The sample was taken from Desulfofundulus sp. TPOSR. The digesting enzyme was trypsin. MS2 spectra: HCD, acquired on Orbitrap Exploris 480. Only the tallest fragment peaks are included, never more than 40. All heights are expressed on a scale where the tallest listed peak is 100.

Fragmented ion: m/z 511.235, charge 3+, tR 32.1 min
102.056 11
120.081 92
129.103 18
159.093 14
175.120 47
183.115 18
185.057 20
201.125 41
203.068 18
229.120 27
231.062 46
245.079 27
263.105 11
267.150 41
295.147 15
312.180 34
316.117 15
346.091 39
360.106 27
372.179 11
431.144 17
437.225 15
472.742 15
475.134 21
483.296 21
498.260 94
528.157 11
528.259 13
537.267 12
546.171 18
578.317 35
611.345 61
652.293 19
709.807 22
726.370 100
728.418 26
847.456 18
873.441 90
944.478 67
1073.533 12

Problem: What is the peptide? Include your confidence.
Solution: LDDDEAFDIWHR - 0.99

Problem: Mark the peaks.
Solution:
imm. E	102.056
imm. F	120.081
imm. W	159.093
y1	175.120
a2	201.125
internal-DD-CO	203.068
b2	229.120
internal-DD	231.062
internal-DE	245.079
internal-FD	263.105
y2	312.180
internal-DEA	316.117
internal-DDD	346.091
internal-DDE	360.106
internal-DDEA	431.144
y6 2+	437.225
y7 2+	472.742
internal-DDDE	475.134
y3	498.260
y8-H2O 2+	528.259
y8 2+	537.267
y4	611.345
y10 2+	652.293
y11 2+	709.807
y5	726.370
y6	873.441
y7	944.478
y8	1073.533

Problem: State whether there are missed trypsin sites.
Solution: None.